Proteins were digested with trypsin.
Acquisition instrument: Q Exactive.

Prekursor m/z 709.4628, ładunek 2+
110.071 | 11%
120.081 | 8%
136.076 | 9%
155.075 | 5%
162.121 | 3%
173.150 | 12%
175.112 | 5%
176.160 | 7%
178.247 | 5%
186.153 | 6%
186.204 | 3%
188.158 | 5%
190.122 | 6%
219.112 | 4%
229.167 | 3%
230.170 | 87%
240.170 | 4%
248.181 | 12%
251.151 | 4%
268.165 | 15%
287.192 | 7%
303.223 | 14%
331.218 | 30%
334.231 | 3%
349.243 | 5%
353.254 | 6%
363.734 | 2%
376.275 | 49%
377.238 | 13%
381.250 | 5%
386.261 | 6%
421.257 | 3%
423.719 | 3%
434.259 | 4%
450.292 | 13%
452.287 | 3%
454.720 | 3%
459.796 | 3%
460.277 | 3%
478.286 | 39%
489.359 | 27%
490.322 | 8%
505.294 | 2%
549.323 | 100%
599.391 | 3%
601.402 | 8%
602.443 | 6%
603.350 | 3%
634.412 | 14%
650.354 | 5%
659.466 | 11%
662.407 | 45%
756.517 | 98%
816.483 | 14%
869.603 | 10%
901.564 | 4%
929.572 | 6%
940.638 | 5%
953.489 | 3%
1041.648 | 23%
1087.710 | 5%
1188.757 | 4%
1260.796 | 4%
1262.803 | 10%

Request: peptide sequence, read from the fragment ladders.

The precursor at m/z 709.4628 with charge 2+ has a neutral mass of 1416.911 Da.

Series: y; read from: C-terminus; start: water plus a proton (19.018):
y1 376.275: +357.257 = K(+229.16)
y2 489.359: +113.084 = L/I
y3 602.443: +113.084 = L/I
y4 659.466: +57.023 = G
y5 756.517: +97.051 = P
y6 869.603: +113.086 = L/I
y7 940.638: +71.035 = A
y8 1087.710: +147.072 = F
Delta mass, final y ion to intact peptide (MH+): 330.21 = T with the terminal +229.16

The b series is read from the N-terminus and starts from a proton (1.007):
b1 331.218: +330.211 = T with the terminal +229.16
b2 478.286: +147.068 = F
b3 549.323: +71.037 = A
b4 662.407: +113.084 = L/I
b6 816.483: +154.076 = a gap (could be G + P, in either order)
b7 929.572: +113.089 = L/I
The whole peptide (MH+ - H2O) lies 470.34 above the last b ion, matching a gap (could be K(+229.16) + L/I, in either order)

(+229.16)-TFALPGIIK(+229.16) matches; calculated mass 1416.911 Da. Telling L from I takes more than these masses.

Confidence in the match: 99%
What each peak is: 120.081 immonium F | 219.112 FA internal | 230.170 whole tag | 268.165 LPG internal | 303.223 a1 | 331.218 b1 | 376.275 y1 | 381.250 LPGI internal | 450.292 a2 | 460.277 b2-H2O | 478.286 b2 | 489.359 y2 | 549.323 b3 | 602.443 y3 | 634.412 a4 | 659.466 y4 | 662.407 b4 | 756.517 y5 | 816.483 b6 | 869.603 y6 | 901.564 a7 | 929.572 b7 | 940.638 y7 | 1087.710 y8